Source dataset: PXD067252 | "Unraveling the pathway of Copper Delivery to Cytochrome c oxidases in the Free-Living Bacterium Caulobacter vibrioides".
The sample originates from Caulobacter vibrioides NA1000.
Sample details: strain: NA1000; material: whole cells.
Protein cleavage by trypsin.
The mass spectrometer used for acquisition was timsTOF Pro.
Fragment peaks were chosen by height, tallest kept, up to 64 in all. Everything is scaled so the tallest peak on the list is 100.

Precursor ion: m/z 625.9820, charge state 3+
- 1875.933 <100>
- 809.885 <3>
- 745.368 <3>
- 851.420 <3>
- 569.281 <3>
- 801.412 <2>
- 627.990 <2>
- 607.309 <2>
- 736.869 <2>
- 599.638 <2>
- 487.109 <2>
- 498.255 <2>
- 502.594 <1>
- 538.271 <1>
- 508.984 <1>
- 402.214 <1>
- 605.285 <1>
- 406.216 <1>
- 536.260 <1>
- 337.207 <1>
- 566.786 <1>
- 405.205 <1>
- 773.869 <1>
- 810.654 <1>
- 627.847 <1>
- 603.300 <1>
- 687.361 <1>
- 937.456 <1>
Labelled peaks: 405.21 is y3, 605.29 is y5, 801.41 is y7, 569.28 is y14³⁺, 538.27 is b9²⁺, 851.42 is b15²⁺, 687.36 is y11-H2O²⁺, 1875.93 is precursor
Proposed peptide: GLAENRYDRPVAETER
Probability: 90%
Mods: none | Elemental formula: C78H126N26O28 | Precursor mass error: +0.4 ppm | Bonds covered: 5 of 15 | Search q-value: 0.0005 | Species: Caulobacter vibrioides | Measured neutral mass: 1874.924 Da